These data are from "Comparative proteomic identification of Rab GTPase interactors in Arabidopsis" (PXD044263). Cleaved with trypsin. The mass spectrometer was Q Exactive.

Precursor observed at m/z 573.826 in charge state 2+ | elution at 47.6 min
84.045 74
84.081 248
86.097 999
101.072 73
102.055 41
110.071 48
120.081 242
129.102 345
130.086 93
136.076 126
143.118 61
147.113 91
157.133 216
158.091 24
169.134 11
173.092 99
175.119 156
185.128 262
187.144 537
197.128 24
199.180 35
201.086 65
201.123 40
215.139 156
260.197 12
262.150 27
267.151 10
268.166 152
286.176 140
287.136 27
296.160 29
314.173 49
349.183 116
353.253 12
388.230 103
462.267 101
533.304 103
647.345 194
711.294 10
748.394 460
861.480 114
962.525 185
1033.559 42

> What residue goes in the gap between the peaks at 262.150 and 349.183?
The interval measures 87.033 and matches serine (S), residue mass 87.032.

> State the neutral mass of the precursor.
It is 1145.637 Da, since (m/z − 1.00728) × 2 gives that value.

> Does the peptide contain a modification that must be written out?
No reportable modification.

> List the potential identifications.
1. LATLTNAISSR, 99%

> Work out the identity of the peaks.
y1 at 175.119; y2 at 262.150; y3 at 349.183; y4 at 462.267; y5 at 533.304; y6 at 647.345; y7 at 748.394; y8 at 861.480; y9 at 962.525; y10 at 1033.559; b2 at 185.128; b3 at 286.176; y1-NH3 at 158.091; b3-H2O at 268.166; a2 at 157.133; internal-AT at 173.092; internal-TL-CO at 187.144; internal-TL-H2O at 197.128; internal-IS at 201.123; internal-TL at 215.139; internal-TNA at 287.136; Imm-L/I at 86.097

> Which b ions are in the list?
b2 and b3.

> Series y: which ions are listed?
y1, y2, y3, y4, y5, y6, y7, y8, y9 and y10.